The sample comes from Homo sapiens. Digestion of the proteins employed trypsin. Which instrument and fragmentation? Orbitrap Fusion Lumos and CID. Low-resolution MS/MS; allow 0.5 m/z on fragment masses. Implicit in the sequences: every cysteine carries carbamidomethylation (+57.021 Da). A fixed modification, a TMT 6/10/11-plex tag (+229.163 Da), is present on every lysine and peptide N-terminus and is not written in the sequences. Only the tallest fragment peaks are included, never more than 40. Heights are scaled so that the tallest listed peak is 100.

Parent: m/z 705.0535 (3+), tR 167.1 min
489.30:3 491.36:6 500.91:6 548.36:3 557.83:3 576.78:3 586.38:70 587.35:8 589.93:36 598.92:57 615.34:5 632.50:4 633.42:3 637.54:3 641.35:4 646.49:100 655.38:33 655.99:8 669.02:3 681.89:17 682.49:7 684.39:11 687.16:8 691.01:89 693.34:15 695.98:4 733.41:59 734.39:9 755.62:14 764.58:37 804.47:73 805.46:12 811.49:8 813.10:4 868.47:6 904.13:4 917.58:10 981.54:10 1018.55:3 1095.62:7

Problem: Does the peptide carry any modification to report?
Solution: No, there is none to report.

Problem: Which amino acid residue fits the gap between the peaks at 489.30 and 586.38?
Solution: The gap comes to 97.08. The residue that fits is proline (P), residue mass 97.05.

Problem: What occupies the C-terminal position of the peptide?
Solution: That is arginine (R).

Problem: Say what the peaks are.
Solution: 646.49 = b10-H2O++ | 691.01 = b11++ | 804.47 = y7 | 586.38 = y5 | 733.41 = y6 | 598.92 = b9++ | 764.58 = b12++ | 589.93 = b9-H2O++ | 655.38 = b10++ | 681.89 = b11-H2O++ | 755.62 = b12-H2O++ | 805.46 = y7 13C | 684.39 = a4 | 981.54 = b7 | 917.58 = y8 | 734.39 = y6 13C | 811.49 = b5 | 1095.62 = b8 | 868.47 = b6 | 500.91 = y9-H2O++ | 615.34 = b3 | 904.13 = b15-H2O++ | 813.10 = b13++ | 489.30 = y4 | 1018.55 = y9 | 557.83 = y10-H2O++ | 548.36 = b8++

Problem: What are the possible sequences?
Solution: PQCPVGLNTLAFPSINR
Estimated probability: 99%
Not ruled out: nothing close

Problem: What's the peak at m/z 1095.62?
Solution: m/z 1095.62 is b8: the first 8 residues (PQCPVGLN), charge 1+.